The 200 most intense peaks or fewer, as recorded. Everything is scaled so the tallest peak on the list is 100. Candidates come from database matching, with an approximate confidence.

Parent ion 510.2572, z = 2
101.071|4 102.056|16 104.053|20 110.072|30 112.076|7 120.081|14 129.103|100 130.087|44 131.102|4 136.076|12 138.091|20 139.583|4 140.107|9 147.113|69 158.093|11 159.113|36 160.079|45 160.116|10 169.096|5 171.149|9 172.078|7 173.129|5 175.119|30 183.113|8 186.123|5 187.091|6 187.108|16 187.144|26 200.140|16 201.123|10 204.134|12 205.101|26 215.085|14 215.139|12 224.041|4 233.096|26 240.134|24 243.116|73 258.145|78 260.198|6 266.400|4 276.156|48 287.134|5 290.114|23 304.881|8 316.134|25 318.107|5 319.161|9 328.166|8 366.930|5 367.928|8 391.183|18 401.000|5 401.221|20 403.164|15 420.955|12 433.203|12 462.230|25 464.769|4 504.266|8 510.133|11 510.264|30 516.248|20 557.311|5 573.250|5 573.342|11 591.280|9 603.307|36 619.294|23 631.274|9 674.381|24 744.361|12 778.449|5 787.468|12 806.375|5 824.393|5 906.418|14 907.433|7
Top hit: WEVTN[Deamidated]IEK, 0.70
Fragment assignments:
102.06 imm E
129.10 y1-H2O
130.09 y1-NH3
147.11 y1
258.15 y2-H2O
276.16 y2
316.13 b2
504.27 y4
516.25 b4
631.27 b5
744.36 b6

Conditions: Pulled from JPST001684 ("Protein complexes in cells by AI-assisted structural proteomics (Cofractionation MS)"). The sample is from Bacillus subtilis subsp. subtilis str. 168. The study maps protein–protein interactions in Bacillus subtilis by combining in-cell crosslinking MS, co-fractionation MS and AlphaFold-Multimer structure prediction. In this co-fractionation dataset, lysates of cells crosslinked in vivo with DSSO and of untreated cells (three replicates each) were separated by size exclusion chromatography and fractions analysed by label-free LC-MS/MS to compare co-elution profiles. Recorded for this sample: strain: 168. Protease used: trypsin. These spectra were measured on Q Exactive.